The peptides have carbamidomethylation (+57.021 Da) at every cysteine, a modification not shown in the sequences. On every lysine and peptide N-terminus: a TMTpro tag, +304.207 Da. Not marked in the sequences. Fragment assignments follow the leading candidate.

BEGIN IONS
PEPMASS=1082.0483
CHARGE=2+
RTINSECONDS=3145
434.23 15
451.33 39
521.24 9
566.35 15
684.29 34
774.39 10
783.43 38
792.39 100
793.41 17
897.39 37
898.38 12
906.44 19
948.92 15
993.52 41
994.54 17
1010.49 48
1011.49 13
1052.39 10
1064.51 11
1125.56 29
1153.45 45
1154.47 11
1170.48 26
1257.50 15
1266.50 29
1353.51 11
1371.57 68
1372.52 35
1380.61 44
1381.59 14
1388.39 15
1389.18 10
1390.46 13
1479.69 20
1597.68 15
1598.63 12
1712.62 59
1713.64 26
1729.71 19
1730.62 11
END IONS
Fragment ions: 451.33 is y1 | 566.35 is y2 | 792.39 is y4 | 906.44 is y5 | 993.52 is y6 | 1153.45 is y7 | 1266.50 is y8 | 1380.61 is y9 | 1479.69 is y10 | 1729.71 is y12 | 434.23 is b1 | 521.24 is b2 | 684.29 is b3 | 783.43 is b4 | 897.39 is b5 | 1010.49 is b6 | 1170.48 is b7 | 1257.50 is b8 | 1371.57 is b9 | 1597.68 is b11 | 1712.62 is b12 | 774.39 is y4-H2O | 1353.51 is b9-H2O | 793.41 is y4 M+1 | 898.38 is b5 M+1 | 994.54 is y6 M+1 | 1011.49 is b6 M+1 | 1154.47 is y7 M+1 | 1372.52 is b9 M+1 | 1381.59 is y9 M+1 | 1598.63 is b11 M+1 | 1713.64 is b12 M+1 | 1730.62 is y12 M+1
Peptide candidates: {"ESYVNLCSNPEDK": "high"}
PTMs: only the fixed ones; Elemental formula: C80[13C]14H149N19[15N]4O32S; Monoisotopic mass: 2162.0811 Da; Explained intensity: 90%; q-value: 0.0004; Source protein: Cullin-5 (CUL5, Q93034); Residues: 182-194

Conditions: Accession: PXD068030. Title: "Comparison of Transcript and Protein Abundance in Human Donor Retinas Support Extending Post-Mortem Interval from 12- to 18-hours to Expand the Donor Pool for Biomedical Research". The biological material was derived from Homo sapiens. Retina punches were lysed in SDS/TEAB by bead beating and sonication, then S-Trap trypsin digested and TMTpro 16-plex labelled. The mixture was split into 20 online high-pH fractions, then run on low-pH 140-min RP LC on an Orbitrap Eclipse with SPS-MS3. The sample: material: retina (macular punch inferior to fovea); mixed in multiplex: post-mortem interval 12 h and 18 h, 7 donors; fraction: high pH fraction 22% acetonitrile. Cleavage enzyme: trypsin. Instrument: Orbitrap Eclipse (fragmentation by CID). Fragment m/z values are accurate only to about 0.5.